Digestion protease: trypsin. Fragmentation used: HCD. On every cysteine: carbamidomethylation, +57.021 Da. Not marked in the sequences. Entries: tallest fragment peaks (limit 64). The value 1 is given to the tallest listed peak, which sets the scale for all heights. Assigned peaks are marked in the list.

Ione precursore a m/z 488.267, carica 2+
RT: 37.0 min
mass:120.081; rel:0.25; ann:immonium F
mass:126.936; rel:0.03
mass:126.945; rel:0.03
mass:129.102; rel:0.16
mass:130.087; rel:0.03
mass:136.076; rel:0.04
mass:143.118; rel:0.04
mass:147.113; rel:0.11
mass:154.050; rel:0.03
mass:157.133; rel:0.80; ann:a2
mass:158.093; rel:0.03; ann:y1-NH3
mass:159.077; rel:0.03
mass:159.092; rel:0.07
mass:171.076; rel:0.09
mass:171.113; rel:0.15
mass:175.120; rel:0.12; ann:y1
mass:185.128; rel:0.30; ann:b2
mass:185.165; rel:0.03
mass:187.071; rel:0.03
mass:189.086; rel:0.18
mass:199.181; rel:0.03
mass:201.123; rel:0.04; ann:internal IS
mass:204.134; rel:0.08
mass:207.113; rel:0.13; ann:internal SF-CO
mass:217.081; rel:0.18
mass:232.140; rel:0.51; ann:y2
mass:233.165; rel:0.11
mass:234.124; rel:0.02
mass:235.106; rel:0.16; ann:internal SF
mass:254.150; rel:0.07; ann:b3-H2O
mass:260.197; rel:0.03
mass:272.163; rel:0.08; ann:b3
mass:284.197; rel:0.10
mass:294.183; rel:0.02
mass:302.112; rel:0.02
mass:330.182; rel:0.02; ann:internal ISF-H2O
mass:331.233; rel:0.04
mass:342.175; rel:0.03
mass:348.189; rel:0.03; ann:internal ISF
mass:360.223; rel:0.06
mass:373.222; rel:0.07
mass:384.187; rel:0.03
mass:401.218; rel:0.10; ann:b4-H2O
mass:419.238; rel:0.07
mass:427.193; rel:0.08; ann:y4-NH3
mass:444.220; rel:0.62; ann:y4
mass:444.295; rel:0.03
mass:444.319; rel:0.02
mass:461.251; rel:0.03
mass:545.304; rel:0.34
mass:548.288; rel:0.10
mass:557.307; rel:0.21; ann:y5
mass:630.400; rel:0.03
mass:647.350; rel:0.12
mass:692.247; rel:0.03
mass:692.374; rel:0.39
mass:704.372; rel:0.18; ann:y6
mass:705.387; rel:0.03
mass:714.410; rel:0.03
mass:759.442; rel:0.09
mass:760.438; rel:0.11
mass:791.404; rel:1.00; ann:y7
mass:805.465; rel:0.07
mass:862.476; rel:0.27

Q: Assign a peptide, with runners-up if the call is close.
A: AISFIPDGR (prob. 99%)

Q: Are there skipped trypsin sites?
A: Missed cleavages: none.